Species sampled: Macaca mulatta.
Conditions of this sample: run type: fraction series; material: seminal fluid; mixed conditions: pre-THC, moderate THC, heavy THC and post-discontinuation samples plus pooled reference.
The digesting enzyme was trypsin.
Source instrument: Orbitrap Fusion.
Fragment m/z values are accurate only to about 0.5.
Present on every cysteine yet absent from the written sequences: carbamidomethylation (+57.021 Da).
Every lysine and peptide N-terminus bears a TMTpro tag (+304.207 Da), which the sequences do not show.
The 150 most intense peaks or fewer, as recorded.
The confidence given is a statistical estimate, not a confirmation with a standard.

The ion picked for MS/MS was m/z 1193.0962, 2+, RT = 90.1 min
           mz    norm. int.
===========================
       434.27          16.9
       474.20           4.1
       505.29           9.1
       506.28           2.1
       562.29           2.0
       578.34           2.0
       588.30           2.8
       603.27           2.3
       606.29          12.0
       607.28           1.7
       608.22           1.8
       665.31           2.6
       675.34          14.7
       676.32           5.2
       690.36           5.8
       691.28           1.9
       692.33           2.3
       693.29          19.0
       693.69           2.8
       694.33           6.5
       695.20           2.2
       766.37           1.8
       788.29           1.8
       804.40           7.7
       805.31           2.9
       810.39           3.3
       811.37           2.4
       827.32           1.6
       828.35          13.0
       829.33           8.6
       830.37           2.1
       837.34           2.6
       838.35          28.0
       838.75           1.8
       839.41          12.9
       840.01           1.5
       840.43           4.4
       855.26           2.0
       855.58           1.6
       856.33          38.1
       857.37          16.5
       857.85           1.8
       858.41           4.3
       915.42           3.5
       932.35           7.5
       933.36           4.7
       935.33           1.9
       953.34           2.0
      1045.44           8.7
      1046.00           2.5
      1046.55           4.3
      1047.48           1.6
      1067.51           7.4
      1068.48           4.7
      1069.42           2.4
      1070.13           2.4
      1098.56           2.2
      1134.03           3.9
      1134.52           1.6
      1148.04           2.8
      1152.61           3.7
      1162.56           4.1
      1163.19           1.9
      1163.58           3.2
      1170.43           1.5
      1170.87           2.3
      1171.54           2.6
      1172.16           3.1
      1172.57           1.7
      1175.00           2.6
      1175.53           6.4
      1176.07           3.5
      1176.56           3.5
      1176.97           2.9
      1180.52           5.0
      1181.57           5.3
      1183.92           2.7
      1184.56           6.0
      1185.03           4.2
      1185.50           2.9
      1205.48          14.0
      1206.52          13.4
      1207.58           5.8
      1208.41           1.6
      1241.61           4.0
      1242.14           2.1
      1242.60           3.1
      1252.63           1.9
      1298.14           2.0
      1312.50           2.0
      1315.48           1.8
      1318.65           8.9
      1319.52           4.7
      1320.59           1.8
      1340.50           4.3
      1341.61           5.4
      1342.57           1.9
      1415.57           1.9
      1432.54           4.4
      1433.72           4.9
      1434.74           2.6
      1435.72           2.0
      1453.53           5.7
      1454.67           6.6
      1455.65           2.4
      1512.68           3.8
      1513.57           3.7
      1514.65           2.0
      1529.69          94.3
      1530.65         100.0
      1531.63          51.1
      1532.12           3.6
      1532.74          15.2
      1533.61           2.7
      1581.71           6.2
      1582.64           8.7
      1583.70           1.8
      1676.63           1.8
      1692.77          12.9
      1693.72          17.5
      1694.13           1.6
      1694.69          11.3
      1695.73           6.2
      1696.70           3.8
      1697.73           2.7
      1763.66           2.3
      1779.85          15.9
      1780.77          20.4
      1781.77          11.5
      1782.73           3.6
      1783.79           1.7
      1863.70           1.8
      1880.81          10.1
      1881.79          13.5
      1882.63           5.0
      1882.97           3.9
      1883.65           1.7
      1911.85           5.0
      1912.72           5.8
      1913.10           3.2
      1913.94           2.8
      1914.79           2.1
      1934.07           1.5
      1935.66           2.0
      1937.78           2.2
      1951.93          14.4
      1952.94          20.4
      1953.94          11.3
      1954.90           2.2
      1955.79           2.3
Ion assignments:
y12 13C	1530.65
y12	1529.69
b5	856.33
b5-18	838.35
y14 13C	1780.77
y16 13C	1952.94
b4	693.29
b1	434.27
b5 13C	857.37
y14	1779.85
b4-18	675.34
y16	1951.93
y9	1205.48
y15 13C	1881.79
y9 13C	1206.52
a5	828.35
y13	1692.77
b3	606.29
y15	1880.81
b2	505.29
y10	1318.65
y8	1045.44
y6	804.40
y7	932.35
b7	1067.51
b11	1581.71
b14 13C	1912.72
y5	690.36
b8	1180.52
b14	1911.85
y10 13C	1319.52
y7 13C	933.36
b7 13C	1068.48
b8-18	1162.56
y3	474.20
y12-17	1512.68
a8	1152.61
y12-17 13C	1513.57
y7-17	915.42
y6 13C	805.31
b3-18	588.30
a4	665.31
y4	603.27
b2 13C	506.28
y5 13C	691.28
b3 13C	607.28
Match: EATSYPNLCLQNSEWLR
Probability correct: 99%
Not ruled out: none in contention
PTMs: only the fixed ones; Formula: C98[13C]7H162N26[15N]2O33S; Calculated mass: 2384.1755 Da; Precursor error: +1.0 ppm; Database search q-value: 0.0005; Observed mass: 2384.178 Da; Residues whose order the peaks leave open: P6-N7, W15-R17